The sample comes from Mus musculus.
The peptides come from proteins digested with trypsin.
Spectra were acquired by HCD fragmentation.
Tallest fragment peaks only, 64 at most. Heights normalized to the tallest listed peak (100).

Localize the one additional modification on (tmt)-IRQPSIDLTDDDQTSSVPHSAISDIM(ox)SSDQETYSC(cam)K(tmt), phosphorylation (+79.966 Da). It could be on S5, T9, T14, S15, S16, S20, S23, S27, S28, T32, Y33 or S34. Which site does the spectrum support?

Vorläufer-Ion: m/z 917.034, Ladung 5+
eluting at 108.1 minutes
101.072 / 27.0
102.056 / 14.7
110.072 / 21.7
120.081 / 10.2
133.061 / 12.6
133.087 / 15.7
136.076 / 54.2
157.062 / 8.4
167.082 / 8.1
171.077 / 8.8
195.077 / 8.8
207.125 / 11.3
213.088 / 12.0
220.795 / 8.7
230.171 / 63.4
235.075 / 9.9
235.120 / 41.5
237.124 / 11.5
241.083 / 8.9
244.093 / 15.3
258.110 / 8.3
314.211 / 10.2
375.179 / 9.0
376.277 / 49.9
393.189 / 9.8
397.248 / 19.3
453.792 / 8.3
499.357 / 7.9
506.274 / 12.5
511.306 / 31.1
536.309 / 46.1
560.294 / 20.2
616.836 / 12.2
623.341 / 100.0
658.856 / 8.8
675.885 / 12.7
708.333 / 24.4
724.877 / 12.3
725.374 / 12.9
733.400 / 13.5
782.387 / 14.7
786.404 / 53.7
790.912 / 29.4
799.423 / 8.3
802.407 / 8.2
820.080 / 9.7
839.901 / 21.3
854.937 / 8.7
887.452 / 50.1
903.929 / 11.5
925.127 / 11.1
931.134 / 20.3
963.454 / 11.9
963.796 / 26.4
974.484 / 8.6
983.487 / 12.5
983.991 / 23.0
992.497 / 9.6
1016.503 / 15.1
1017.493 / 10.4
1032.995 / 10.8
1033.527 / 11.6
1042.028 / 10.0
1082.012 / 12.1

Site assignment: S5 ((tmt)-IRQPS(ph)IDLTDDDQTSSVPHSAISDIM(ox)SSDQETYSC(cam)K(tmt)). The site that agrees with b7^2+ at 560.294 and b8^2+ at 616.836 is S5 and not T9. b7^2+ at 560.294, b11^2+ at 782.387 and b12^2+ at 839.901 can be matched with the modification on S5, but not with it on T14. b7^2+ at 560.294, b11^2+ at 782.387 and b12^2+ at 839.901 will fit S5 but will not fit S15.

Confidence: 99%
Marked peaks: 101.072 imm Q, 102.056 imm E, 110.072 imm H, 136.076 imm Y, 207.125 internal-PH-CO, 230.171 tag ion, 235.075 internal-M(ox)S, 235.120 internal-PH, 244.093 internal-DQ, 258.110 internal-QE, 314.211 b3^2+, 376.277 y1, 393.189 internal-PHSA, 397.248 b5-H3PO4^2+, 453.792 b6-H3PO4^2+, 499.357 b2, 506.274 internal-PHSAI, 511.306 b7-H3PO4^2+, 536.309 y2, 560.294 b7^2+, 616.836 b8^2+, 623.341 y3, 675.885 b10-H3PO4^2+, 724.877 b10^2+, 725.374 b10^2+ 13C, 733.400 b11-H3PO4^2+, 782.387 b11^2+, 786.404 y4, 790.912 b12-H3PO4^2+, 839.901 b12^2+, 854.937 b13-H3PO4^2+, 887.452 y5, 903.929 b13^2+, 963.454 b24^3+, 963.796 b24^3+ 13C, 992.497 b16-H3PO4^2+, 1016.503 y6, 1042.028 b17-H3PO4^2+, 1082.012 b17-H2O^2+